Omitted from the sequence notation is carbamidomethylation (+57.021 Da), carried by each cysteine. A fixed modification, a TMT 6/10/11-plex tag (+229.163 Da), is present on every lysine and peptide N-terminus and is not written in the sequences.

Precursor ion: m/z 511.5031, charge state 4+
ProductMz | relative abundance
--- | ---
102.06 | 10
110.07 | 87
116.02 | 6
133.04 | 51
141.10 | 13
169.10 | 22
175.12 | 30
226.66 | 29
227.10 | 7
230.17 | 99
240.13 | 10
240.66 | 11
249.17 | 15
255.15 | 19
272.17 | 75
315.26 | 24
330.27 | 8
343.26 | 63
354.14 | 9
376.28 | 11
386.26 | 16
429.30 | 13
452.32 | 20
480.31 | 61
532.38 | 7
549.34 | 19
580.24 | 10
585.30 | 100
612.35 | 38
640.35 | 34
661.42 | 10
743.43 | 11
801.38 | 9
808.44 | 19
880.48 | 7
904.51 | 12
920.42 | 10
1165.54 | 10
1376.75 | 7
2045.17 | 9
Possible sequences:
1. LHCPAAPEHTDPSEPR | 0.99
Calculated mass: 2041.9843 Da; Precursor error: -0.5 ppm; Bond coverage: 8 of 15; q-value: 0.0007; Precursor neutral mass: 2041.983 Da; Residues the ladder does not order: P4-A5, A6-H9, T10-D11, P12-E14
Labelled peaks: immonium E (102.06) | immonium H (110.07) | immonium C(cam) (133.04) | int. PA-CO (141.10) | int. PA (169.10) | y(1) (175.12) | int. PE (227.10) | tag ion (230.17) | int. PAA (240.13) | b(2)++ (240.66) | y(2)-NH3 (255.15) | y(2) (272.17) | a(1) (315.26) | b(1) (343.26) | int. HTD (354.14) | a(2) (452.32) | b(2) (480.31) | int. PEHTD (580.24) | y(5) (585.30) | a(3) (612.35) | b(3) (640.35) | y(7) (801.38) | b(5) (808.44) | y(8)-H2O (920.42)

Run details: Species sampled: Homo sapiens. The sample: strain: iPSC line with NKX2-1 GFP and SFTPC tdTomato reporters; material: iPSC-derived alveolar epithelial type 2 cells; genotype: doxycycline-inducible KRAS G12D in AAVS1; extract: whole proteome; tmt mix: doxycycline vs vehicle. Enzymatic digestion was performed using trypsin. The instrument used was Q Exactive HF-X. Charge deconvolution was applied to those fragments whose charge was readable.